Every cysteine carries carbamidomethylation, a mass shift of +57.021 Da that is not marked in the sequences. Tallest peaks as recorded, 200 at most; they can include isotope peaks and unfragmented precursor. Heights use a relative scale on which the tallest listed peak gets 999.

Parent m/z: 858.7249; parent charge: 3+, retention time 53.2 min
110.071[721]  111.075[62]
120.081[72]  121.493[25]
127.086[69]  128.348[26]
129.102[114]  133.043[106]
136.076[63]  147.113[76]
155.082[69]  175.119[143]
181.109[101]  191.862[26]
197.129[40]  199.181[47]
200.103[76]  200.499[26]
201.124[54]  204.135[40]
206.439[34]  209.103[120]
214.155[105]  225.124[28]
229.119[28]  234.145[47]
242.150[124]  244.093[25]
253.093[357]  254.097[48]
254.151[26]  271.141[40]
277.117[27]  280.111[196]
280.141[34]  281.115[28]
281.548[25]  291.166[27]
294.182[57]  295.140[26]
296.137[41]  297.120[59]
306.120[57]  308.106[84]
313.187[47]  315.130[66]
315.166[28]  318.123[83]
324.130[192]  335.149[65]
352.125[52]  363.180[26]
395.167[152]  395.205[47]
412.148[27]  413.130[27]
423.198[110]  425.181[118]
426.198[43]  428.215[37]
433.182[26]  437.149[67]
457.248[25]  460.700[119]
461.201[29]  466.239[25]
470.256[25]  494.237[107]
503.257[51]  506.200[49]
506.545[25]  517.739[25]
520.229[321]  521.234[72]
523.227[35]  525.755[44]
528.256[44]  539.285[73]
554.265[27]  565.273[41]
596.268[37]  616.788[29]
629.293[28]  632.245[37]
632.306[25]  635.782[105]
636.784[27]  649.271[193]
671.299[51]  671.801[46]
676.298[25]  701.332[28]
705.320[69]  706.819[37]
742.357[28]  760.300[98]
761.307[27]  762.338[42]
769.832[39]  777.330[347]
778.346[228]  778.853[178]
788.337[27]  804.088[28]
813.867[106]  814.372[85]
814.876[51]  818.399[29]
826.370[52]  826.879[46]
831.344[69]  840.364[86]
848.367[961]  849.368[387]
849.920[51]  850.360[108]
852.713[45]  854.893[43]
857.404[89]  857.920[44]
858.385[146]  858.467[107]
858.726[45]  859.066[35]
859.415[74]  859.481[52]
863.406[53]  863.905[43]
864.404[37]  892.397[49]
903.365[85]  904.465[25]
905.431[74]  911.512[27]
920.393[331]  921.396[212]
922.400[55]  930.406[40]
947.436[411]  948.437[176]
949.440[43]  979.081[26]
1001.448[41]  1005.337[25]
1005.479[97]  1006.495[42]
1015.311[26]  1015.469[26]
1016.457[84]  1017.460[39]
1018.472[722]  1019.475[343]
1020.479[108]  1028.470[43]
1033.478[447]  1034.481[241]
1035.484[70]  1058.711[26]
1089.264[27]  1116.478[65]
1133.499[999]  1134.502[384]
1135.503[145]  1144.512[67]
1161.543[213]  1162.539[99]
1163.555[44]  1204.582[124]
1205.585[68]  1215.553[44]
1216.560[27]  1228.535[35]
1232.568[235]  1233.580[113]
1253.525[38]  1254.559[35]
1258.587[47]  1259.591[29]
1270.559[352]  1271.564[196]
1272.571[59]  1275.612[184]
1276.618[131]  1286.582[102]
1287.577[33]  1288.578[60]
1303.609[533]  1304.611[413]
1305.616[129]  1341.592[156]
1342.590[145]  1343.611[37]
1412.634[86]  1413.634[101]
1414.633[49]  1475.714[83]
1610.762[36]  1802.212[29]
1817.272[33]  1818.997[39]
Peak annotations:
175.119,y1
335.149,y2
520.229,y4
649.271,y5
777.330,y6
848.367,y7
947.436,y8
1018.472,y9
1133.499,y10
1270.559,y11
635.782,y11^2+
1341.592,y12
671.299,y12^2+
1412.634,y13
706.819,y13^2+
308.106,b2
437.149,b3
517.739,b8^2+
318.123,y2-NH3
632.245,y5-NH3
760.300,y6-NH3
831.344,y7-NH3
930.406,y8-NH3
1001.448,y9-NH3
1116.478,y10-NH3
1253.525,y11-NH3
762.338,y14-NH3^2+
903.365,b7-H2O
1016.457,b8-H2O
1144.512,b9-H2O
1215.553,b10-H2O
1286.582,b11-H2O
769.832,b13-H2O^2+
854.893,b15-H2O^2+
133.043,a1
280.111,a2
852.713,p-H2O^3+
1287.577,p^2+
181.109,internal AH-CO
200.103,internal QA
209.103,internal AH
214.155,internal IQ-CO
242.150,internal IQ
244.093,internal NE
253.093,internal HD
271.141,internal QAA
277.117,internal FE
280.141,internal AAH
297.120,internal NEA-H2O
313.187,internal AIQ
315.130,internal NEA
324.130,internal AHD
395.167,internal AAHD
423.198,internal HDAV
428.215,internal NEAI
110.071,immonium H
120.081,immonium F
111.075,immonium H isotope
254.097,internal HD isotope
281.115,a2 isotope
521.234,y4 isotope
671.801,y12^2+ isotope
761.307,y6-NH3 isotope
849.368,y7 isotope
948.437,y8 isotope
949.440,y8 2nd isotope
1017.460,b8-H2O isotope
1019.475,y9 isotope
1020.479,y9 2nd isotope
1134.502,y10 isotope
1135.503,y10 2nd isotope
1216.560,b10-H2O isotope
1271.564,y11 isotope
1272.571,y11 2nd isotope
1342.590,y12 isotope
1413.634,y13 isotope
1414.633,y13 2nd isotope
Peptide candidates:
- CFEK[+42.0106]NEAIQAAHDAVAQEGQCR, probable
Calculated monoisotopic mass: 2573.1387 Da | Precursor mass error: +5.5 ppm | Share of listed intensity explained: 56% | Protein: Ubiquitin carboxyl-terminal hydrolase isozyme L1 (UCHL1, P09936) | Measured neutral mass: 2573.153 Da | Residues whose order the peaks leave open: C1-F2, K4-I8, G19-Q20

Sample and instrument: Sample from Homo sapiens. The digestion used trypsin. For these spectra the fragmentation method was HCD.